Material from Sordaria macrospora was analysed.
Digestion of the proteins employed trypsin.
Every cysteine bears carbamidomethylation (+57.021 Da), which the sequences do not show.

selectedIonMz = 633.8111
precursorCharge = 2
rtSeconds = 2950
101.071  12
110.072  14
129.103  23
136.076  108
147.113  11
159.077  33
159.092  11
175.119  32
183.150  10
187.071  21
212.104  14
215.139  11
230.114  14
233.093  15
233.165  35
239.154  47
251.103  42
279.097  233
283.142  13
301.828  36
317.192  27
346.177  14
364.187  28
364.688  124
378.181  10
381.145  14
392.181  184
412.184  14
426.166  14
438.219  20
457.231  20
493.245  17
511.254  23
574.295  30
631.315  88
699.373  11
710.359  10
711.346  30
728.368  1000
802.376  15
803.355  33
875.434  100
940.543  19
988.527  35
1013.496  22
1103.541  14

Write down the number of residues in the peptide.
Length: 12 residues.

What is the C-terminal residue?
Arginine [R].

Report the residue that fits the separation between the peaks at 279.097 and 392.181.
Here the gap is 113.084, a match for leucine or isoleucine (L/I) with its residue mass of 113.084.

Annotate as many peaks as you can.
  175.119 y1
  317.192 y3
  574.295 y6
  631.315 y7
  728.368 y8
  364.688 y8++
  875.434 y9
  438.219 y9++
  988.527 y10
  1103.541 y11
  279.097 b2
  392.181 b3
  710.359 y8-H2O
  711.346 y8-NH3
  251.103 a2
  364.187 a3
  212.104 int PGG
  283.142 int PGGA
  412.184 int PGGAE
  136.076 imm Y

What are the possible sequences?
YDLFPGGAEAAR
Assignment confidence: 0.99
Other candidates: none in contention